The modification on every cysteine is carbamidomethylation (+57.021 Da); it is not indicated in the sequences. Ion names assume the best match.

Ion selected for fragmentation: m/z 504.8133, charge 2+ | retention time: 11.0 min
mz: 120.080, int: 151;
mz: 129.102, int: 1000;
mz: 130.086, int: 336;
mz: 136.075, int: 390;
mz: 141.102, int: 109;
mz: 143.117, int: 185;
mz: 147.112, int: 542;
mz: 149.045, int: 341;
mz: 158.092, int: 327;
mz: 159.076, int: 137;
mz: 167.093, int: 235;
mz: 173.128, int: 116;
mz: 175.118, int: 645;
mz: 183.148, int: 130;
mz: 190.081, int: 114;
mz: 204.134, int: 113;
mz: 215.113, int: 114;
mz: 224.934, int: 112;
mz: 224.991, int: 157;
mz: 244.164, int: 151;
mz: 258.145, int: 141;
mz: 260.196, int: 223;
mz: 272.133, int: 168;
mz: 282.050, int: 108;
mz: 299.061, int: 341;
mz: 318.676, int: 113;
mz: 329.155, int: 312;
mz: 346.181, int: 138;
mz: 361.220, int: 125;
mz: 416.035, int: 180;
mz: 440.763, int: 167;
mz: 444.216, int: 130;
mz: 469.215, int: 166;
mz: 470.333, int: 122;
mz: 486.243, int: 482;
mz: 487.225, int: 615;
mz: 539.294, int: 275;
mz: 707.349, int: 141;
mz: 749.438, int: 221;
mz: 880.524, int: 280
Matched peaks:
| m/z | ion |
|---|---|
| 129.102 | y1-H2O |
| 130.086 | y1-NH3 |
| 147.112 | y1 |
| 260.196 | y2 |
| 318.676 | b6(2+) |
| 440.763 | y8(2+) |
| 470.333 | y4 |
| 539.294 | b5 |
| 880.524 | y8 |
Match: KPQGQPILK
How sure: 99%
Other contenders: n/a
Formula: C46H81N13O12
Explained intensity: 31%
Precursor neutral mass: 1007.612 Da
Residues the ladder does not order: P2-Q5

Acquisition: The sample derives from Arabidopsis thaliana. Sample details: material: anthers; time: flower stage 12-15; extract: immunoprecipitate. Proteins were proteolysed with trypsin. Instrument: LTQ; fragmentation: HCD.